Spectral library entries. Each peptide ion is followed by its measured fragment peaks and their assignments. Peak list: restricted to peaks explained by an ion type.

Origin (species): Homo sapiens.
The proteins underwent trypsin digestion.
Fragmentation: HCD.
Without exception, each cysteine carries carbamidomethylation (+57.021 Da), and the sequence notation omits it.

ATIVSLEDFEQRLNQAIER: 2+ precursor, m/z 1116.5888
173.092 3 <b2>
175.119 42 <y1>
268.166 24 <b3-18>
286.176 8 <b3>
287.135 4 <y2-17>
304.161 7 <y2>
357.250 3 <a4>
385.245 6 <b4>
417.246 5 <y3>
454.266 5 <b5-18>
472.277 4 <b5>
488.283 8 <y4>
564.319 21 <y9^2+>
567.351 4 <b6-18>
616.342 5 <y5>
702.374 100 <y11^2+>
713.357 3 <y6-17>
730.384 8 <y6>
751.377 3 <y12-17^2+>
759.886 19 <y12^2+>
829.430 3 <b8>
843.469 9 <y7>
924.467 3 <y15^2+>
982.545 3 <y8-17>
1107.583 16 <prec-18^2+>
1108.081 35 <prec-17^2+>
1110.600 5 <y9-17>
1127.629 6 <y9>
1239.643 3 <y10-17>
1501.737 4 <y12-17>
1502.753 5 <y12-17 isotope>
1630.789 3 <y13-17>
1744.878 3 <b15>
1830.904 4 <y15-17>
Assignment confidence: 0.99